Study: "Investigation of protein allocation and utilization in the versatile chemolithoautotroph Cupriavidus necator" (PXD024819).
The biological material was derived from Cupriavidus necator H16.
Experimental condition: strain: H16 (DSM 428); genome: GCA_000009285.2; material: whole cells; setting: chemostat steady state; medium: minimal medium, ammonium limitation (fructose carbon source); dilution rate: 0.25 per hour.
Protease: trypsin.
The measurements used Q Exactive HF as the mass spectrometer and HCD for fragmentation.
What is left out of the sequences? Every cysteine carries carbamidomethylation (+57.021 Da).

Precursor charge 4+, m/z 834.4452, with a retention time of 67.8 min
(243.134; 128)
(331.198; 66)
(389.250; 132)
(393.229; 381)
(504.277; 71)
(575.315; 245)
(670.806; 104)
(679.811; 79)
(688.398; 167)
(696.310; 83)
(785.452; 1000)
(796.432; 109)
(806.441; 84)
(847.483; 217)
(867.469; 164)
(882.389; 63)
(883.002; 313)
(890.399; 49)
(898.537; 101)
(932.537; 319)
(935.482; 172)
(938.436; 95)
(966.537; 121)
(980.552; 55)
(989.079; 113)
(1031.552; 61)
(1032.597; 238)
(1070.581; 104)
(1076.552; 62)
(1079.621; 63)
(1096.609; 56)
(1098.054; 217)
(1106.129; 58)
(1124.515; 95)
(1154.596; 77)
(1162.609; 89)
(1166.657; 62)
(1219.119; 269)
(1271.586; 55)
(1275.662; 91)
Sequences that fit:
1. IEPGHQFEWFSLVAGRPSLLGDLPLADTLR: 99%
Mods: none
Calculated mass: 3333.7510 Da
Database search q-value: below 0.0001
Protein match: Mannose-6-phosphate isomerase (H16_B1152, Q0K231)
Location: 229-258
Matched peaks: y3 389.250 | y4 504.277 | y5 575.315 | y6 688.398 | y7 785.452 | y7^2 393.229 | y8 898.537 | y10 1070.581 | y16^2 847.483 | y17^2 883.002 | y18^2 932.537 | y19^2 989.079 | y20^2 1032.597 | y21^2 1106.129 | y28^3 1031.552 | b2 243.134 | b8 938.436 | b9 1124.515 | b10 1271.586 | b11^2 679.811 | b19^2 1076.552 | b22^2 1219.119 | b23^2 1275.662 | b11-H2O^2 670.806 | internal-PGHQFE 696.310